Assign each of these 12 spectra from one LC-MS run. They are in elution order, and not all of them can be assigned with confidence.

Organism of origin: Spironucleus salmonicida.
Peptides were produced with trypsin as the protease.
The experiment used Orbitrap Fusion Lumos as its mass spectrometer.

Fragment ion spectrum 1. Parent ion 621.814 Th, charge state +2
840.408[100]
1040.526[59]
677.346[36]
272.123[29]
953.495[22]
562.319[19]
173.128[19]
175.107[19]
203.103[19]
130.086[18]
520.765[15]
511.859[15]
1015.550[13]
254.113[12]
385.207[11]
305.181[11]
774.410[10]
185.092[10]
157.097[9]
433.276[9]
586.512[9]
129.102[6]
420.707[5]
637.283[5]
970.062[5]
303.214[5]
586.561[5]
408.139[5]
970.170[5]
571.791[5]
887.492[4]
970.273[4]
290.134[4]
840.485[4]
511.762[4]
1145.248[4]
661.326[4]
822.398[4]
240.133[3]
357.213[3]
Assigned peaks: 305.181 (y3+); 433.276 (y4+); 562.319 (y5+); 677.346 (y6+); 840.408 (y7+); 420.707 (y7++); 953.495 (y8+); 1040.526 (y9+); 520.765 (y9++); 203.103 (b2+); 290.134 (b3+); 129.102 (y1-H2O+); 130.086 (y1-NH3+); 822.398 (y7-H2O+); 511.762 (y9-H2O++); 185.092 (b2-H2O+); 272.123 (b3-H2O+); 385.207 (b4-H2O+); 175.107 (a2+); 408.139 (int. YDE)
Potential peptides:
#1 TTSIYDEKTGK - 0.99
Protein match: Uncharacterized protein (SS50377_10528, V6M798)

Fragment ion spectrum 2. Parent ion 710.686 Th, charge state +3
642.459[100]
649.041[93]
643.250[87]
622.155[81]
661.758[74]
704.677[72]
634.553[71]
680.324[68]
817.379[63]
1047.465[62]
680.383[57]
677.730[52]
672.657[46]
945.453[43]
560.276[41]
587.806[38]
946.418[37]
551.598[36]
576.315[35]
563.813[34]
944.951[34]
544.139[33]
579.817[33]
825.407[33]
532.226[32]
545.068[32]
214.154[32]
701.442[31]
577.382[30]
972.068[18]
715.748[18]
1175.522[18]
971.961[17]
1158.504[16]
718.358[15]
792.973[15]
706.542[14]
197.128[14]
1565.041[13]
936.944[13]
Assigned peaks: 560.276 (y4+); 817.379 (y6+); 946.418 (y7+); 1047.465 (y8+); 1175.522 (y9+); 944.951 (y15++); 1158.504 (y9-NH3+); 825.407 (b7-NH3+); 214.154 (a2+); 704.677 (prec-H2O+++); 945.453 (y15++ isotope)
Potential peptides:
#1 QLSQKEQLQTEQEQQER - 0.90
Protein match: Kinesin-like protein (SS50377_10257, V6LXR5)

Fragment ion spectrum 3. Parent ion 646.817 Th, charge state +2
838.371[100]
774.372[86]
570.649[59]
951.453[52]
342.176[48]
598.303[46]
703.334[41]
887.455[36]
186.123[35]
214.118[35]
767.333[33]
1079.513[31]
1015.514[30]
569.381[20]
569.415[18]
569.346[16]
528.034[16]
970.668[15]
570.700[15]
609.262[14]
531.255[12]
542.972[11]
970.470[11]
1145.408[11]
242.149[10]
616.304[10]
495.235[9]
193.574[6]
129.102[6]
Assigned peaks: 609.262 (y5+); 767.333 (y7+); 838.371 (y8+); 951.453 (y9+); 1079.513 (y10+); 214.118 (b2+); 342.176 (b3+); 616.304 (y6-CH4SO+); 703.334 (y7-CH4SO+); 774.372 (y8-CH4SO+); 887.455 (y9-CH4SO+); 1015.514 (y10-CH4SO+); 531.255 (y10-H2O++); 186.123 (a2+); 242.149 (int. QI)
Potential peptides:
#1 NVQIASAETM[Oxidation]GR - 0.90

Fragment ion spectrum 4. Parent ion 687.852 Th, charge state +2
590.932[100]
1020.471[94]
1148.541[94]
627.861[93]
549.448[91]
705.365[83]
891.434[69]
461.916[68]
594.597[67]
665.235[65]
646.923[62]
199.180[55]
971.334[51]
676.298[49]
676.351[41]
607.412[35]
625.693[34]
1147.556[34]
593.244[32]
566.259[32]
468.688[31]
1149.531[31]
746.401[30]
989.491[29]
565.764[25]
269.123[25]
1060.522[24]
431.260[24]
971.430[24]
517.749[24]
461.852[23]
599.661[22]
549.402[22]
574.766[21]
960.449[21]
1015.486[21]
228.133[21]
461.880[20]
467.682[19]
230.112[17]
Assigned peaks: 705.365 (y6+); 891.434 (y8+); 1020.471 (y9+); 1148.541 (y10+); 574.766 (y10++); 565.764 (y10-H2O++); 566.259 (y10-NH3++); 199.180 (a2+)
Potential peptides:
#1 LIQEADGVMRDK - 0.90
Protein match: Chaperone protein DnaJ (SS50377_16409, V6LGZ6)

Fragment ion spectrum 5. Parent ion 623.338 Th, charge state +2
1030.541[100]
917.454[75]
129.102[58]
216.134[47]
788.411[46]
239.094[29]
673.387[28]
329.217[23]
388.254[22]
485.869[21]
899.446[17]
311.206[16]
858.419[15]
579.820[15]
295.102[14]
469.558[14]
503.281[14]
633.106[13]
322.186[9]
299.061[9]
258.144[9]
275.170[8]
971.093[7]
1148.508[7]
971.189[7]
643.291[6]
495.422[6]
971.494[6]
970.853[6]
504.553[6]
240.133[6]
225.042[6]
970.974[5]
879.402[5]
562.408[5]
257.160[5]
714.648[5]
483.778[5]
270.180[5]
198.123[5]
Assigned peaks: 275.170 (y2+); 388.254 (y3+); 503.281 (y4+); 673.387 (y6+); 788.411 (y7+); 917.454 (y8+); 1030.541 (y9+); 579.820 (y10++); 216.134 (b2+); 329.217 (b3+); 858.419 (b8+); 971.494 (b9+); 129.102 (y1-H2O+); 257.160 (y2-H2O+); 258.144 (y2-NH3+); 899.446 (y8-H2O+); 198.123 (b2-H2O+); 311.206 (b3-H2O+)
Potential peptides:
#1 SKIEDGIDLQK - 0.99

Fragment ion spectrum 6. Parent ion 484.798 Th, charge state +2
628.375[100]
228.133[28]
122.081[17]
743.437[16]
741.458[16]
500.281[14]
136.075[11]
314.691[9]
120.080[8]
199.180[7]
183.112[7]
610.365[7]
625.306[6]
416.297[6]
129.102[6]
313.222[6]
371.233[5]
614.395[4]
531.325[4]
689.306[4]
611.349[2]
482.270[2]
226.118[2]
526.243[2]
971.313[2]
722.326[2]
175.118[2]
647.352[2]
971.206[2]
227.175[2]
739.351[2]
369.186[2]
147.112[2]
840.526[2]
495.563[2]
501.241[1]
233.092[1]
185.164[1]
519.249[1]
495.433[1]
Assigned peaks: 147.112 (y1+); 416.297 (y3+); 531.325 (y4+); 628.375 (y5+); 314.691 (y5++); 741.458 (y6+); 371.233 (y6++); 840.526 (y7+); 228.133 (b3+); 129.102 (y1-H2O+); 610.365 (y5-H2O+); 611.349 (y5-NH3+); 369.186 (int. PDR); 482.270 (int. IPDR)
Potential peptides:
#1 AGVIPDRLK - 0.99

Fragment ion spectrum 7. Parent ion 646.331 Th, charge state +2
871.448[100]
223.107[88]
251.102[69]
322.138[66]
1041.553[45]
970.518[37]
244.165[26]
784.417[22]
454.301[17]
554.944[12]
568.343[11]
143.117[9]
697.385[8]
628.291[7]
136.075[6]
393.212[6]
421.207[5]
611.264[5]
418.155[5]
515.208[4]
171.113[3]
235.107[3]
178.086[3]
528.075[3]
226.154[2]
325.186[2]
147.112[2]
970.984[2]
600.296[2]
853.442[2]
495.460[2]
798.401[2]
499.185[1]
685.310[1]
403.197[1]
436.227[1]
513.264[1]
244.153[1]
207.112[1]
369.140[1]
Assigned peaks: 147.112 (y1+); 244.165 (y2+); 454.301 (y4+); 568.343 (y5+); 697.385 (y6+); 784.417 (y7+); 871.448 (y8+); 436.227 (y8++); 970.518 (y9+); 1041.553 (y10+); 251.102 (b2+); 322.138 (b3+); 421.207 (b4+); 226.154 (y2-H2O+); 853.442 (y8-H2O+); 403.197 (b4-H2O+); 223.107 (a2+); 393.212 (a4+); 143.117 (int. AV-CO); 171.113 (int. AV); 207.112 (int. YA-CO); 235.107 (int. YA); 325.186 (int. NPL); 418.155 (int. SSEN); 136.075 (imm. Y)
Potential peptides:
#1 SYAVSSENPLPK - 0.99
Protein match: Cilia- and flagella-associated protein 91 (SS50377_13247, V6LPY8)

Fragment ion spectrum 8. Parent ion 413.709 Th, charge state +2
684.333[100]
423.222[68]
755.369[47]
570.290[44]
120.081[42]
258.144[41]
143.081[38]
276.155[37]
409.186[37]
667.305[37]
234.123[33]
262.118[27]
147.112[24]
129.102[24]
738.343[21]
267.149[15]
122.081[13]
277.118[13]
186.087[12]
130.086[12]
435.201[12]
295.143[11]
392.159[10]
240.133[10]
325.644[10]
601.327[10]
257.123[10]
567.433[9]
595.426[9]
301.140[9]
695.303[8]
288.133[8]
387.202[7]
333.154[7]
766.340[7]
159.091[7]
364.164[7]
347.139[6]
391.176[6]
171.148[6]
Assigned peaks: 147.112 (y1+); 276.155 (y2+); 423.222 (y3+); 570.290 (y4+); 684.333 (y5+); 755.369 (y6+); 143.081 (b2+); 257.123 (b3+); 129.102 (y1-H2O+); 130.086 (y1-NH3+); 258.144 (y2-H2O+); 667.305 (y5-NH3+); 738.343 (y6-NH3+); 186.087 (int. AN); 234.123 (int. NF-CO); 262.118 (int. NF); 267.149 (int. FF-CO); 277.118 (int. FE); 295.143 (int. FF); 333.154 (int. ANF); 409.186 (int. NFF); 120.081 (imm. F)
Potential peptides:
#1 AANFFEK - 0.99
Protein match: Uncharacterized protein (SS50377_14935, V6LL49)

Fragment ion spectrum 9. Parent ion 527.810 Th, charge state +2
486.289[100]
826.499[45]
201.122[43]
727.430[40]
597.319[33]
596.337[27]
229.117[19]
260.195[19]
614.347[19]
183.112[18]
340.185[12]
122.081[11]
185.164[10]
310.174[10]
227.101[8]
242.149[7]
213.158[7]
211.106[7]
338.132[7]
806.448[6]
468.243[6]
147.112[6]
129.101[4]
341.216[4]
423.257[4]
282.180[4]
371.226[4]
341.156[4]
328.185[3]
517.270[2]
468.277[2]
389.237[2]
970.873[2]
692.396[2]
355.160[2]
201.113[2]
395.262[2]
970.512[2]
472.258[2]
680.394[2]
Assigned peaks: 147.112 (y1+); 260.195 (y2+); 389.237 (y3+); 486.289 (y4+); 614.347 (y5+); 727.430 (y6+); 826.499 (y7+); 229.117 (b2+); 328.185 (b3+); 129.101 (y1-H2O+); 371.226 (y3-H2O+); 468.277 (y4-H2O+); 596.337 (y5-H2O+); 597.319 (y5-NH3+); 211.106 (b2-H2O+); 310.174 (b3-H2O+); 423.257 (b4-H2O+); 201.122 (a2+); 185.164 (int. VI-CO); 213.158 (int. VI); 227.101 (int. PE); 242.149 (int. IQ); 340.185 (int. PEL); 341.216 (int. VIQ); 355.160 (int. QPE); 468.243 (int. IQPE)
Potential peptides:
#1 EVVIQPELK - 0.99

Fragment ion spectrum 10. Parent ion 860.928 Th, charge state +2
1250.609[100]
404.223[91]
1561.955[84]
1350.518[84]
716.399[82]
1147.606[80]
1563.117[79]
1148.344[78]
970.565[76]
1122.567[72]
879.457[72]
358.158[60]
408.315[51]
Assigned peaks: 404.223 (y4+); 716.399 (y7+); 879.457 (y8+); 1250.609 (y11+); 358.158 (b3+)
Potential peptides:
#1 IDELEQNYAQLSAAR - 0.90
Protein match: Coiled-coil protein (SS50377_13614, V6LRQ0)

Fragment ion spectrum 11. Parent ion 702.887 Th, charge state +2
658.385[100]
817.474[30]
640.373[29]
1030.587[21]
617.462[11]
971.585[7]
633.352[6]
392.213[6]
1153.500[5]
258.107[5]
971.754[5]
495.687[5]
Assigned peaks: 392.213 (y4+); 633.352 (y6+); 817.474 (y8+); 1030.587 (y10+); 258.107 (b3-H2O+)
Potential peptides:
#1 SSTVNVLALQTGSK - 0.90
Protein match: GTP-binding protein (SS50377_18485, V6LN87)

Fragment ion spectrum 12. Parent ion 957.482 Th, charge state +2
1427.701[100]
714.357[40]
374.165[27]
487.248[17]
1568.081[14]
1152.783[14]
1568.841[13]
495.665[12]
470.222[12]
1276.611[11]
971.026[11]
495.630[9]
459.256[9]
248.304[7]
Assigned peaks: 1427.701 (y13+); 714.357 (y13++); 374.165 (b4+); 487.248 (b5+); 470.222 (b5-NH3+); 459.256 (a5+)
Potential peptides:
#1 STANIPSGLDQAQEDVLR - 0.60